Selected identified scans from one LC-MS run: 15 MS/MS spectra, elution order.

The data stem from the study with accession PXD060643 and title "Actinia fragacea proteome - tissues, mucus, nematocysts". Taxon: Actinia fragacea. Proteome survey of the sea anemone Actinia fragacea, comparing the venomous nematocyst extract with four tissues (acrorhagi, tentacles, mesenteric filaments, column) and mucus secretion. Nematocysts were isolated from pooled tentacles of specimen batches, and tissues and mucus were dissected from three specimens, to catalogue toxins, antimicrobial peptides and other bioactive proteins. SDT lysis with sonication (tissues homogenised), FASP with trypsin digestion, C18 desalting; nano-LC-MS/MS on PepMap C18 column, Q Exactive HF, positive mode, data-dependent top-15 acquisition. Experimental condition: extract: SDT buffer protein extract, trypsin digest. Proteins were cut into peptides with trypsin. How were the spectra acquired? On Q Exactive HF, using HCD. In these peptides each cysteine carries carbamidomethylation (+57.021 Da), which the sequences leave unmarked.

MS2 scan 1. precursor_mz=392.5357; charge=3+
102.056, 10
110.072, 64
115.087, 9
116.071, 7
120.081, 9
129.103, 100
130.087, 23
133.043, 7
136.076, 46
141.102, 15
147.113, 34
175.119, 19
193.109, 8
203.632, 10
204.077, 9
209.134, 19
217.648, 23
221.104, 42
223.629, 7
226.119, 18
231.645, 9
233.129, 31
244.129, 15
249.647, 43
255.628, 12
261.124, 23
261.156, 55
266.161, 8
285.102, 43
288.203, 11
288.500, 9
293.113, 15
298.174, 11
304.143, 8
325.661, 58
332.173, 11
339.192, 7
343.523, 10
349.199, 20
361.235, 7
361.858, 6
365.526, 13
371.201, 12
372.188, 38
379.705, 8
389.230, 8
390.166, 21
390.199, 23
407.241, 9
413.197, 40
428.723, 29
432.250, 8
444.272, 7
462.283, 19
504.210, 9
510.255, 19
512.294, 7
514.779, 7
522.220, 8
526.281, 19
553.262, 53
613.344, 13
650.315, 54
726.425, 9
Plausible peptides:
#1 M[Oxidation]HKIPYENK (prob. 0.99)
Assigned peaks: y1 (147.11) | y2 (261.16) | y3 (390.20) | y4 (553.26) | y5 (650.32) | y5^2 (325.66) | y8^2 (514.78) | y8^3 (343.52) | b2 (285.10) | b3 (413.20) | b4 (526.28) | y1-18 (129.10) | y1-17 (130.09) | y2-17 (244.13) | y3-18 (372.19) | b2-64 (221.10) | b3-64 (349.20) | b4-64 (462.28) | precursor-64^3 (371.20) | PY-28 internal (233.13) | PY internal (261.12) | HK internal (266.16) | YE internal (293.11) | PYE internal (390.17) | PYEN internal (504.21) | imm E (102.06) | imm H (110.07) | imm Y (136.08)

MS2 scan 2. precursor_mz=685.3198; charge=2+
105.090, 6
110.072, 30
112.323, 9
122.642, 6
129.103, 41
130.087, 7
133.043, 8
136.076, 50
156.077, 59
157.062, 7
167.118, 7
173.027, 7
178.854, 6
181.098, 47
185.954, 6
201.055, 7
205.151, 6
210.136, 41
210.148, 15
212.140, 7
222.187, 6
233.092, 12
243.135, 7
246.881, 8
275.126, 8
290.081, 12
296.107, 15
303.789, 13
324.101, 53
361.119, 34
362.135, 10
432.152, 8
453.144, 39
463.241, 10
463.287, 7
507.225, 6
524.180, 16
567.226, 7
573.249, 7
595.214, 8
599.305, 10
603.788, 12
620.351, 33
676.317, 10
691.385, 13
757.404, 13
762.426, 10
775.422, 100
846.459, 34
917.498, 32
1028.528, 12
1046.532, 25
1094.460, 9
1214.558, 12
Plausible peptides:
#1 YCEAAPSKLGHH (prob. 0.99)
Assigned peaks: y1 (156.08) | y4 (463.24) | y7 (775.42) | y8 (846.46) | y9 (917.50) | y10 (1046.53) | y11^2 (603.79) | b2 (324.10) | b3 (453.14) | b4 (524.18) | b5 (595.21) | b11 (1214.56) | y2-18 (275.13) | y7-18 (757.40) | y10-18 (1028.53) | a2 (296.11) | a5 (567.23) | precursor-18^2 (676.32) | CE internal (290.08) | CEA internal (361.12) | CEAA internal (432.15) | PSKLGH internal (620.35) | imm H (110.07) | imm C(cam) (133.04) | imm Y (136.08)

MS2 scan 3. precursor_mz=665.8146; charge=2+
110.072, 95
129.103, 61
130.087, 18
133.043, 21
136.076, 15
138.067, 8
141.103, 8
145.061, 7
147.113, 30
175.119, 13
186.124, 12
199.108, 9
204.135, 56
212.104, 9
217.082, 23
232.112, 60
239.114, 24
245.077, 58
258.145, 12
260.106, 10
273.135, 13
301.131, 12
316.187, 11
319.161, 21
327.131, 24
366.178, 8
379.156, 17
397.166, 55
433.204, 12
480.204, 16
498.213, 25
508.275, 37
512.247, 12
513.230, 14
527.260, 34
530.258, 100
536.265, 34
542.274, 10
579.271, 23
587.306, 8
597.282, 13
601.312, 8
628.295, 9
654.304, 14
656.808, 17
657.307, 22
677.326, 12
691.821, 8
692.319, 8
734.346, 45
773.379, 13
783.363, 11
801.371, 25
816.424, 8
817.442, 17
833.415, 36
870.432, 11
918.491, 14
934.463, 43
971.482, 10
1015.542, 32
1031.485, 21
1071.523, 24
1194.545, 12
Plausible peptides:
#1 CVHTVGFPNDGK (prob. 0.99)
Assigned peaks: y1 (147.11) | y2 (204.14) | y3 (319.16) | y4 (433.20) | y5 (530.26) | y6 (677.33) | y7 (734.35) | y8 (833.42) | y9 (934.46) | y10 (1071.52) | y10^2 (536.27) | b2 (260.11) | b3 (397.17) | b4 (498.21) | b5 (597.28) | b6 (654.30) | b7 (801.37) | y1-18 (129.10) | y1-17 (130.09) | y2-18 (186.12) | y5-18 (512.25) | y5-17 (513.23) | y10-18^2 (527.26) | b3-18 (379.16) | b4-18 (480.20) | b5-18 (579.27) | b7-18 (783.36) | a1 (133.04) | a2 (232.11) | a7 (773.38) | precursor-18^2 (656.81) | precursor-17^2 (657.31) | PN internal (212.10) | HT internal (239.11) | TVG internal (258.15) | PND internal (327.13) | imm H (110.07)

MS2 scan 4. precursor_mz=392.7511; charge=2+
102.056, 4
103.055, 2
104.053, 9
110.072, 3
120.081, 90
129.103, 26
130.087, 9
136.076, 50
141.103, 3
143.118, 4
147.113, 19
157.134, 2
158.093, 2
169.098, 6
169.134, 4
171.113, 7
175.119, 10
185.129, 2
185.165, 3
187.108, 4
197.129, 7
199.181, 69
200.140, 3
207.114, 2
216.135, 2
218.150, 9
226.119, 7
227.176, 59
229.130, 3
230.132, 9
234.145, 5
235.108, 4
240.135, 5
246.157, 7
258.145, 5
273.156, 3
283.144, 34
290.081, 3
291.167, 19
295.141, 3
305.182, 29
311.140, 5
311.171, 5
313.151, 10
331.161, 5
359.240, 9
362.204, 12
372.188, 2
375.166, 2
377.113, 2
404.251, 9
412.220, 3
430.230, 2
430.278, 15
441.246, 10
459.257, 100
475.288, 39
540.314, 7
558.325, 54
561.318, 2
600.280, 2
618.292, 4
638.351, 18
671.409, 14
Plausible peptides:
#1 ILVPAGSK (prob. 0.99)
Assigned peaks: y1 (147.11) | y2 (234.15) | y3 (291.17) | y4 (362.20) | y5 (459.26) | y5^2 (230.13) | y6 (558.33) | y7 (671.41) | b2 (227.18) | y1-18 (129.10) | y1-17 (130.09) | y2-18 (216.14) | y3-18 (273.16) | y5-18 (441.25) | y6-18 (540.31) | a2 (199.18) | PA-28 internal (141.10) | PA internal (169.10) | VP-28 internal (169.13) | VP internal (197.13) | PAG internal (226.12) | PAGS internal (313.15)
Likely co-fragmented peptide: KLCESMAIAR/3 at m/z 393.54, with y1 (175.12) | y2 (246.16) | y3 (359.24) | y4 (430.28) | y5 (561.32) | b5 (618.29)

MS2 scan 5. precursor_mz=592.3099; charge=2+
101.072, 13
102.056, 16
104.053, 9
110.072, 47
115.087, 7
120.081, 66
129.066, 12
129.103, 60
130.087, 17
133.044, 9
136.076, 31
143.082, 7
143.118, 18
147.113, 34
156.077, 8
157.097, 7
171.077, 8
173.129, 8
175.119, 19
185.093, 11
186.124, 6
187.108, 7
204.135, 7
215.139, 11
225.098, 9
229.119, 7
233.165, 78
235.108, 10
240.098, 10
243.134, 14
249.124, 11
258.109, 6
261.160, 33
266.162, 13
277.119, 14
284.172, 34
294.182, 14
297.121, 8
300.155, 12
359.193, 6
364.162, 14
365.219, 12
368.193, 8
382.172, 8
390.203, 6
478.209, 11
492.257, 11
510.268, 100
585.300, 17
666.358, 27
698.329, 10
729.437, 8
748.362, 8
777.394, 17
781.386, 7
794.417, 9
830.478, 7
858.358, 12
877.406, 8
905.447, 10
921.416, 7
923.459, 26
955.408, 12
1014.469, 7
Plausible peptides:
#1 LFEQGVPEHK (prob. 0.99)
Assigned peaks: y1 (147.11) | y2 (284.17) | y4 (510.27) | y6 (666.36) | y7 (794.42) | y8 (923.46) | b2 (261.16) | b3 (390.20) | y1-18 (129.10) | y1-17 (130.09) | y2-18 (266.16) | y4-18 (492.26) | y7-17 (777.39) | y8-18 (905.45) | a2 (233.17) | GV internal (157.10) | EQ-18 internal (240.10) | FE-28 internal (249.12) | EQ internal (258.11) | FE internal (277.12) | PEH internal (364.16) | imm Q (101.07) | imm E (102.06) | imm H (110.07) | imm F (120.08)

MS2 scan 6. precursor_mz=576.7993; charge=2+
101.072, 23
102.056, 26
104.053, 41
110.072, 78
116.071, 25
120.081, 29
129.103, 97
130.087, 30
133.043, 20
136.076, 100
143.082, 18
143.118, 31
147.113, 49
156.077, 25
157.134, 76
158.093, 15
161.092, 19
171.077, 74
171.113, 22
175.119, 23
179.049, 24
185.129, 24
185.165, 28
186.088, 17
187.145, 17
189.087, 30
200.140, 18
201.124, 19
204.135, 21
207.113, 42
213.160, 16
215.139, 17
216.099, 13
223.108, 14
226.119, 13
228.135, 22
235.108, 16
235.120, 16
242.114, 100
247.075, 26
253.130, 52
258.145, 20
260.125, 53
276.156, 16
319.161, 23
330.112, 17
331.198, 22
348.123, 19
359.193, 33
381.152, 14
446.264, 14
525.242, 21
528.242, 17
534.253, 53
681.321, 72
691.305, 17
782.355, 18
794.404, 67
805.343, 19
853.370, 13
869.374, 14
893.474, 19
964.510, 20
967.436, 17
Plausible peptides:
#1 STAVIFSQDGK (prob. 0.99)
Assigned peaks: y1 (147.11) | y2 (204.14) | y3 (319.16) | y5 (534.25) | y6 (681.32) | y7 (794.40) | y8 (893.47) | y9 (964.51) | b2 (189.09) | b3 (260.13) | b4 (359.19) | y1-18 (129.10) | y1-17 (130.09) | b2-18 (171.08) | b3-18 (242.11) | a2 (161.09) | a4 (331.20) | imm Q (101.07) | imm F (120.08)

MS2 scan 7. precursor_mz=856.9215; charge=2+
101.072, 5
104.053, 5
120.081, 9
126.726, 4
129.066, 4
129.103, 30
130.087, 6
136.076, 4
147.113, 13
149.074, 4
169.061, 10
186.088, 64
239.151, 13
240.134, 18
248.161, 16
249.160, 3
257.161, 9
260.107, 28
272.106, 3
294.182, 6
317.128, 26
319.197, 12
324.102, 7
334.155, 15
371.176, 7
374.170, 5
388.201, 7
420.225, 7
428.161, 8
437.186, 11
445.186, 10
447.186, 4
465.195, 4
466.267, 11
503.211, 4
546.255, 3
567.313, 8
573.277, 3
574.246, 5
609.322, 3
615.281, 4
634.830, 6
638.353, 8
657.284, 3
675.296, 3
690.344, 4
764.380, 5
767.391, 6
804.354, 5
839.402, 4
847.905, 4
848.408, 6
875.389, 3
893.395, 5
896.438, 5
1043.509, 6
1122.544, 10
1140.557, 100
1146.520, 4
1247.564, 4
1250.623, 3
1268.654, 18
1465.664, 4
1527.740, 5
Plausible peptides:
#1 GQMQKPFEEATFATK (prob. 0.99)
Assigned peaks: y1 (147.11) | y2 (248.16) | y3 (319.20) | y4 (466.27) | y5 (567.31) | y6 (638.35) | y7 (767.39) | y8 (896.44) | y9 (1043.51) | y10 (1140.56) | y11 (1268.65) | y11^2 (634.83) | y13 (1527.74) | y13^2 (764.38) | b2 (186.09) | b3 (317.13) | b4 (445.19) | b5 (573.28) | b10 (1146.52) | b11 (1247.56) | b13 (1465.66) | y1-18 (129.10) | y1-17 (130.09) | y10-18 (1122.54) | y12-17^2 (690.34) | b2-17 (169.06) | b4-17 (428.16) | b11-18^2 (615.28) | precursor-18^2 (847.91) | precursor-17^2 (848.41) | QK internal (257.16) | QM internal (260.11) | PFE internal (374.17) | MQK internal (388.20) | PFEE internal (503.21) | PFEEAT internal (675.30) | imm Q (101.07) | imm M (104.05) | imm F (120.08)

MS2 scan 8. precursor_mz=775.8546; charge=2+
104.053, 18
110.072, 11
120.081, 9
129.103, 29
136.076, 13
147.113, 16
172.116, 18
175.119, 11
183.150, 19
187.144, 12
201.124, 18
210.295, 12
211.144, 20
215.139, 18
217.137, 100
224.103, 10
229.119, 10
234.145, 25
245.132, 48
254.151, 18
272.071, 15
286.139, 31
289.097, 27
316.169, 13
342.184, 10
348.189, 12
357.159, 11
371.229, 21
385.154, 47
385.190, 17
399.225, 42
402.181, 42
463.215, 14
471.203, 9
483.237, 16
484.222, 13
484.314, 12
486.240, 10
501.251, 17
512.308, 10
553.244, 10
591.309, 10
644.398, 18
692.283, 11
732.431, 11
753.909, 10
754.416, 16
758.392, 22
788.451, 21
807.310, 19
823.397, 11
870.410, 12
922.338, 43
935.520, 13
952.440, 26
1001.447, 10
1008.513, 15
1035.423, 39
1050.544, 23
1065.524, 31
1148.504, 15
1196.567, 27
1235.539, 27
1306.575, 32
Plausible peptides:
#1 MIASLLDDNDDSNK (prob. 0.99)
Assigned peaks: y1 (147.11) | y3 (348.19) | y4 (463.22) | y6 (692.28) | y7 (807.31) | y8 (922.34) | y9 (1035.42) | y10 (1148.50) | y11 (1235.54) | y12 (1306.58) | b2 (245.13) | b3 (316.17) | y1-18 (129.10) | b4-18 (385.19) | a2 (217.14) | imm M (104.05)
Likely co-fragmented peptide: GSPLMIETMTSQQK/2 at m/z 775.88, with b5 (486.24) | y5 (591.31) | y7 (823.40) | y8 (952.44) | y9 (1065.52) | y10 (1196.57)

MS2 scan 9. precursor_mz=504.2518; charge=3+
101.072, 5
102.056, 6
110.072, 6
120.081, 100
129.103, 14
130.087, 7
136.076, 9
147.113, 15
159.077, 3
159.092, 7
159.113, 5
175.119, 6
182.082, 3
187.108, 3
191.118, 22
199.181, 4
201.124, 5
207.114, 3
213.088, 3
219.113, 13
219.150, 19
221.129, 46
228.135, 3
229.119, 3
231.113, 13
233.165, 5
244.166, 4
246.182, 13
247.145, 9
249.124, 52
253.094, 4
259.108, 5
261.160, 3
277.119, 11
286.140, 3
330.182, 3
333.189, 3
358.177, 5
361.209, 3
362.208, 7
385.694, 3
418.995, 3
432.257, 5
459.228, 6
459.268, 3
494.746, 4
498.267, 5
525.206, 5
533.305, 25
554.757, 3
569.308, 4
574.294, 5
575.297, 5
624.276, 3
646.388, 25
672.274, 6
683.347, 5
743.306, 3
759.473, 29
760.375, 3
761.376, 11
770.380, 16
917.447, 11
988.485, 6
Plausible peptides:
#1 EFVFAFSNAHDVK (prob. 0.99)
Assigned peaks: y1 (147.11) | y2 (246.18) | y3 (361.21) | y4 (498.27) | y5 (569.31) | y6 (683.35) | y7 (770.38) | y7^2 (385.69) | y8 (917.45) | y8^2 (459.23) | y9 (988.49) | y9^2 (494.75) | b2 (277.12) | y1-18 (129.10) | y1-17 (130.09) | b2-18 (259.11) | b3-18 (358.18) | b11-18^2 (624.28) | a1 (102.06) | a2 (249.12) | FA-28 internal (191.12) | FA internal (219.11) | FV-28 internal (219.15) | FV internal (247.15) | HD internal (253.09) | imm H (110.07) | imm F (120.08)
Likely co-fragmented peptide: TFLLTVSAR/2 at m/z 504.30, with y1 (175.12) | y3 (333.19) | b3 (362.21) | y4 (432.26) | y5 (533.31) | y6 (646.39) | y7 (759.47)

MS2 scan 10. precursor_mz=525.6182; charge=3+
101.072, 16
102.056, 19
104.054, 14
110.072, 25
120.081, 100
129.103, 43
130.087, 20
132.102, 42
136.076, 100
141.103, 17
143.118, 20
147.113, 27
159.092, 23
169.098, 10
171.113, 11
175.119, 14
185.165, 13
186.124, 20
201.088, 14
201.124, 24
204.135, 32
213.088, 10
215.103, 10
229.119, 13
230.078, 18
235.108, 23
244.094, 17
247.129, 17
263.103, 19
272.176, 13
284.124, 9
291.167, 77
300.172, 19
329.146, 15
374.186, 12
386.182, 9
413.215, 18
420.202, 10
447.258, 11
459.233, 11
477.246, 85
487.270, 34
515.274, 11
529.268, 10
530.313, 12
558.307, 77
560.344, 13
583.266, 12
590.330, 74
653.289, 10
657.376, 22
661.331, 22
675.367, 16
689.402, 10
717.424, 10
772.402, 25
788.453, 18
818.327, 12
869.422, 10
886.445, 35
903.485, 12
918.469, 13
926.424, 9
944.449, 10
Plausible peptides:
#1 KGGMIAVDNVLWSGK (prob. 0.99)
Assigned peaks: y1 (147.11) | y2 (204.14) | y3 (291.17) | y4 (477.25) | y5 (590.33) | y6 (689.40) | y8 (918.47) | b2 (186.12) | b4 (374.19) | b5 (487.27) | b6 (558.31) | b7 (657.38) | b8 (772.40) | b9 (886.45) | y1-18 (129.10) | y1-17 (130.09) | y4-18 (459.23) | b2-17 (169.10) | b9-17 (869.42) | a6 (530.31) | AV-28 internal (143.12) | AV internal (171.11) | VD internal (215.10) | DN internal (230.08) | LW-28 internal (272.18) | LW internal (300.17) | VDN internal (329.15) | imm M (104.05) | imm W (159.09)

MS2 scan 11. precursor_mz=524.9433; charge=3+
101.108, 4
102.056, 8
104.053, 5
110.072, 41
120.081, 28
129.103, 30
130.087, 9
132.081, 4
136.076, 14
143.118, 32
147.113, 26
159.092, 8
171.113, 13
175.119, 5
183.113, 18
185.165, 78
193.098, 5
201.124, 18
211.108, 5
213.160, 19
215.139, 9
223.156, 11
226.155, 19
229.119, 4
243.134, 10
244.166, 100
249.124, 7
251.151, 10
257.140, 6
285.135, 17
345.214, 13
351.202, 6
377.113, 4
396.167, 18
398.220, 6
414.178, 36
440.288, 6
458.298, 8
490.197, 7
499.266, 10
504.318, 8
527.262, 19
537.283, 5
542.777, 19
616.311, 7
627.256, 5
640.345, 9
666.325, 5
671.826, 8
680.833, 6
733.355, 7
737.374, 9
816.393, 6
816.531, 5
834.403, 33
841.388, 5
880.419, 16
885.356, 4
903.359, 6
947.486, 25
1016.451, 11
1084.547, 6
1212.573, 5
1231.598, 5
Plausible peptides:
#1 VLEFHITCDLTPK (prob. 0.99)
Assigned peaks: y1 (147.11) | y2 (244.17) | y3 (345.21) | y4 (458.30) | y6 (733.36) | y7 (834.40) | y8 (947.49) | y9 (1084.55) | y9^2 (542.78) | y10^2 (616.31) | y11^2 (680.83) | y12^2 (737.37) | b2 (213.16) | y1-18 (129.10) | y1-17 (130.09) | y2-18 (226.16) | y4-18 (440.29) | y7-18 (816.39) | y11-18^2 (671.83) | a2 (185.17) | DL-28 internal (201.12) | IT internal (215.14) | HI-28 internal (223.16) | DL internal (229.12) | LE internal (243.13) | HI internal (251.15) | FH-28 internal (257.14) | FH internal (285.14) | TCD internal (377.11) | EFH-18 internal (396.17) | FHI internal (398.22) | EFH internal (414.18) | ITCD internal (490.20) | FHIT internal (499.27) | LEFH internal (527.26) | imm K (101.11) | imm E (102.06) | imm H (110.07) | imm F (120.08)

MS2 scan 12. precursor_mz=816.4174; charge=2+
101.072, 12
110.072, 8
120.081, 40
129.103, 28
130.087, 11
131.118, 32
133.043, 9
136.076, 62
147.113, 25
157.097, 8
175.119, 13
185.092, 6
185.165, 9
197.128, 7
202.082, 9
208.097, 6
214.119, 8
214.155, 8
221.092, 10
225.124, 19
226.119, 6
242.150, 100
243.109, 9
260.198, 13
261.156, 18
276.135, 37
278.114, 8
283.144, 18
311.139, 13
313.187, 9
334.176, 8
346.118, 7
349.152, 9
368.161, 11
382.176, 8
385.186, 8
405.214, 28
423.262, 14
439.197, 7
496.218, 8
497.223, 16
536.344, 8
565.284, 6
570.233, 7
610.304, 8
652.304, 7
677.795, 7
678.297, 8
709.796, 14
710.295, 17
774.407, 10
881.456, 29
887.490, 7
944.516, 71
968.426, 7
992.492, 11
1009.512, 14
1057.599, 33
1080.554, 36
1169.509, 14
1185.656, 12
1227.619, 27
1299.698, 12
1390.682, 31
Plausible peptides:
#1 LQYFAQGCQIYIK (prob. 0.99)
Assigned peaks: y1 (147.11) | y2 (260.20) | y3 (423.26) | y4 (536.34) | y7 (881.46) | y8 (1009.51) | y9 (1080.55) | y10 (1227.62) | y11 (1390.68) | b2 (242.15) | b3 (405.21) | b8 (968.43) | y1-18 (129.10) | y1-17 (130.09) | y8-17 (992.49) | b2-17 (225.12) | a2 (214.16) | YF-28 internal (283.14) | YF internal (311.14) | QGC internal (346.12) | YFA internal (382.18) | QYF internal (439.20) | imm Q (101.07) | imm F (120.08) | imm C(cam) (133.04) | imm Y (136.08)

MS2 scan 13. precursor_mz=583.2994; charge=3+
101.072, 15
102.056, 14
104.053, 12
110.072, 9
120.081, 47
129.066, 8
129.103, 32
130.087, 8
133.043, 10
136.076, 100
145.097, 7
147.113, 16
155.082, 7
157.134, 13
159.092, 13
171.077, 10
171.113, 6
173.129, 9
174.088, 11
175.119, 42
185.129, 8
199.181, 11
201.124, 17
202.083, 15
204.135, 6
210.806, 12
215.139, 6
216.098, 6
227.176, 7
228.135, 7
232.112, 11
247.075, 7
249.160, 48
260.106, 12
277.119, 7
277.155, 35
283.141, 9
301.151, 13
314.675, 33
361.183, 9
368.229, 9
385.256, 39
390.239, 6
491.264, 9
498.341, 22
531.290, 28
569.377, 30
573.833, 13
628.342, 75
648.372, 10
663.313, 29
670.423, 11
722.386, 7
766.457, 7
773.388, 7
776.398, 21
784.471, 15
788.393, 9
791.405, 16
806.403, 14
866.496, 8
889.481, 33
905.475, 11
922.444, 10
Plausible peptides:
#1 NSVCVFEQNTAIPLR (prob. 0.99)
Assigned peaks: y1 (175.12) | y3 (385.26) | y4 (498.34) | y5 (569.38) | y6 (670.42) | y7 (784.47) | b2 (202.08) | b3 (301.15) | y3-17 (368.23) | y7-18 (766.46) | b3-18 (283.14) | a2 (174.09) | imm Q (101.07) | imm E (102.06) | imm F (120.08) | imm C(cam) (133.04)

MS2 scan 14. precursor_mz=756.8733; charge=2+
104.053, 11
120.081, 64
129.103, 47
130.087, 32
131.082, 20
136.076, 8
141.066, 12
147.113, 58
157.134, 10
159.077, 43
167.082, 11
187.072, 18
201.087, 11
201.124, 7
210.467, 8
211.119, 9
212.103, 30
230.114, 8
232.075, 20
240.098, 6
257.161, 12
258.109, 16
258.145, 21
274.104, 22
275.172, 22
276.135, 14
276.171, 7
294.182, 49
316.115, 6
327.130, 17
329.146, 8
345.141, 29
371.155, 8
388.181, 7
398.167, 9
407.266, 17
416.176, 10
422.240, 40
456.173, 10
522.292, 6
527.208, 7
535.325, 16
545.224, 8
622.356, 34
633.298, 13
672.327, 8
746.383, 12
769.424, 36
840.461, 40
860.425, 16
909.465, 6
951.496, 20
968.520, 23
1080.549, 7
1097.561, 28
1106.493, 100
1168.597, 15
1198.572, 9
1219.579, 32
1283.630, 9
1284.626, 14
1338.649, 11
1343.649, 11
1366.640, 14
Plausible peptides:
#1 ASADAEQAFSLFQK (prob. 0.99)
Assigned peaks: y1 (147.11) | y2 (275.17) | y3 (422.24) | y4 (535.33) | y5 (622.36) | y6 (769.42) | y7 (840.46) | y8 (968.52) | y9 (1097.56) | y10 (1168.60) | y11 (1283.63) | b2 (159.08) | b3 (230.11) | b4 (345.14) | b5 (416.18) | b6 (545.22) | b13 (1366.64) | y1-18 (129.10) | y1-17 (130.09) | y2-18 (257.16) | y2-17 (258.15) | y8-17 (951.50) | b2-18 (141.07) | b3-18 (212.10) | b4-18 (327.13) | b5-18 (398.17) | b6-18 (527.21) | a2 (131.08) | a5 (388.18) | AD internal (187.07) | AE internal (201.09) | SL internal (201.12) | EQ-18 internal (240.10) | EQ internal (258.11) | SAD internal (274.10) | FQ internal (276.14) | DAE internal (316.12) | AEQ internal (329.15) | imm F (120.08) | y11 13C (1284.63)

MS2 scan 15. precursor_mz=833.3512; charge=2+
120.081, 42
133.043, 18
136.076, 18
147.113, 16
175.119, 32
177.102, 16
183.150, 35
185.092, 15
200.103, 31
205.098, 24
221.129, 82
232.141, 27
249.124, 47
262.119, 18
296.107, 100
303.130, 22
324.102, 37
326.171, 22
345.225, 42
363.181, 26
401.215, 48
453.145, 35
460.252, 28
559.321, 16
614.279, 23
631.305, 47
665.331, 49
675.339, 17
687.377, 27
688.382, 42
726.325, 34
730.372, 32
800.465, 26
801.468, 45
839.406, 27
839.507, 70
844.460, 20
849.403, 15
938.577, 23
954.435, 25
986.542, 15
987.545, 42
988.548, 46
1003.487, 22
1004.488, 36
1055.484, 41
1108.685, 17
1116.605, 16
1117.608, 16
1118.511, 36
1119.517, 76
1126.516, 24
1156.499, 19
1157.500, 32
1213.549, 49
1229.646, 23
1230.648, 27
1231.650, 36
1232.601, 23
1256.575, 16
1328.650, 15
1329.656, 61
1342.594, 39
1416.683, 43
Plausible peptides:
#1 CYESATDIFTDMGR (prob. 0.99)
Assigned peaks: y1 (175.12) | y2 (232.14) | y3 (363.18) | y6 (726.33) | y7 (839.41) | y8 (954.44) | y9 (1055.48) | y10 (1126.52) | y11 (1213.55) | y12 (1342.59) | b2 (324.10) | b3 (453.15) | a1 (133.04) | a2 (296.11) | imm F (120.08) | imm Y (136.08)